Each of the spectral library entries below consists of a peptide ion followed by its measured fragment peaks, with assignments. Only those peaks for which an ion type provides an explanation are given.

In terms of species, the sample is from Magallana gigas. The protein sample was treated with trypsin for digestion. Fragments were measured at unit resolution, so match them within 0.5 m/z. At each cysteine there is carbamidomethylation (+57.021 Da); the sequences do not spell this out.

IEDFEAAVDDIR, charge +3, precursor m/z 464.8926
215.11 23 "a_2+", 288.26 70 "y_2+", 309.29 412 "y_5++", 344.83 212 "y_6++", 353.38 90 "b_6++", 388.86 443 "b_7++", 403.30 92 "y_3+", 404.27 31 "y_3+ isotope",
438.34 953 "b_8++", 518.27 1000 "y_4+", 519.26 162 "y_4+ isotope", 617.33 415 "y_5+", 618.34 75 "y_5+ isotope", 634.27 80 "b_5+", 635.32 18 "b_5+ isotope", 688.41 55 "y_6+",
689.39 12 "y_6+ isotope", 705.31 282 "b_6+", 706.31 73 "b_6+ isotope", 758.34 25 "b_7-H2O+", 776.36 553 "b_7+", 777.38 165 "b_7+ isotope"
Confidence: 99%

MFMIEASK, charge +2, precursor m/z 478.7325
251.16 384 "a_2+", 279.21 307 "b_2+", 305.25 29 "y_3+", 410.22 99 "b_3+", 411.23 18 "b_3+ isotope", 434.30 89 "y_4+", 523.29 23 "b_4+", 547.30 211 "y_5+",
548.33 60 "y_5+ isotope", 678.37 1000 "y_6+", 679.35 297 "y_6+ isotope", 825.48 260 "y_7+", 826.44 110 "y_7+ isotope"
Confidence: 99%

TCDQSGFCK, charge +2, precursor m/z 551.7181
262.18 239 "b_2+", 307.27 118 "y_2+", 359.23 46 "b_3-H2O+", 377.23 112 "b_3+", 454.37 81 "y_3+", 501.47 436 "y_8++", 505.27 130 "b_4+", 511.24 181 "y_4+",
542.94 1000 "prec-H2O++", 598.31 283 "y_5+", 599.26 93 "y_5+ isotope", 709.32 49 "y_6-NH3+", 726.36 148 "y_6+", 727.30 63 "y_6+ isotope", 778.34 51 "b_7-H2O+", 796.39 65 "b_7+",
841.37 937 "y_7+", 842.39 321 "y_7+ isotope", 956.33 61 "b_8+"
Confidence: 99%

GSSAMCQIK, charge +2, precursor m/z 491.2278
147.06 39 "y_1+", 214.05 26 "b_3-H2O+", 260.23 33 "y_2+", 285.13 70 "b_4-H2O+", 303.08 43 "b_4+", 410.32 967 "y_7-H2O++", 419.31 380 "y_7++", 434.02 152 "b_5+",
435.01 19 "b_5+ isotope", 482.05 1000 "prec-H2O++", 548.23 237 "y_4+", 549.28 50 "y_4+ isotope", 679.27 262 "y_5+", 680.29 74 "y_5+ isotope", 750.32 95 "y_6+", 751.45 28 "y_6+ isotope",
817.34 39 "b_8-H2O+", 835.28 187 "b_8+", 836.35 44 "b_8+ isotope", 837.35 59 "y_7+", 838.43 21 "y_7+ isotope"
Confidence: 99%

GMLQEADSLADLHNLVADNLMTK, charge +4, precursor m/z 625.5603
721.38 256 "y_6+", 778.09 705 "y_14++", 792.36 583 "y_7+", 793.35 191 "y_7+ isotope", 804.96 1000 "b_15++"
Confidence: 98%